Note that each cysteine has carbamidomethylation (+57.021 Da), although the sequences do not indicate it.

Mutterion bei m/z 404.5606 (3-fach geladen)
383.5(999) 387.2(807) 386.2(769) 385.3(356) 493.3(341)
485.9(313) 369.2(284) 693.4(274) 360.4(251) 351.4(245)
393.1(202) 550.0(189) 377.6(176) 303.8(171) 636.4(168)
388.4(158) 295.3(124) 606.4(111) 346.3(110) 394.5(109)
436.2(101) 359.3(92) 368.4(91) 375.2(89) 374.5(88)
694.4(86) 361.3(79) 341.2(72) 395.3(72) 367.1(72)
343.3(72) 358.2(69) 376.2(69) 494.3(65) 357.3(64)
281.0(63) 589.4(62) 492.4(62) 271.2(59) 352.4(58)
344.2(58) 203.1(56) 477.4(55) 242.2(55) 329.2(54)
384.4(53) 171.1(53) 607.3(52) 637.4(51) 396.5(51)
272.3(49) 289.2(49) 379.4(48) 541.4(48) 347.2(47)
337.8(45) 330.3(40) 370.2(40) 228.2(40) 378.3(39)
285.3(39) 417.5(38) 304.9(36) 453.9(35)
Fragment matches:
m/z 289.2: y2
m/z 436.2: y3
m/z 493.3: y4
m/z 485.9: y8^2
m/z 550.0: y9^2
m/z 242.2: b2
m/z 492.4: b4
m/z 360.4: b6^2
m/z 303.8: y5^2 or b5^2
m/z 351.4: b6-18^2 or a3
m/z 606.4: y5 or b5
m/z 494.3: y4 13C
Assignment: LKHLNLGM(ox)NR
Estimated confidence: 99%
PTMs: oxidation on M8
Monoisotopic mass: 1210.6605 Da
Backbone bonds with an ion: 6 of 9
Precursor neutral mass: 1210.660 Da
Order taken from the database: H3-L4, N5-L6, N9-R10

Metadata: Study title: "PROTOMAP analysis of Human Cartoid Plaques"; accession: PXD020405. The sample derives from Homo sapiens. Recorded for this sample: material: carotid atherosclerotic plaque tissue; clinical group: carotid atherosclerosis; method: SDS-PAGE in-gel tryptic digest, label-free LC-MS/MS; fraction: gel band 17. Digest: trypsin. Precursors were fragmented using CID. Expect fragment mass errors of up to 0.5 m/z.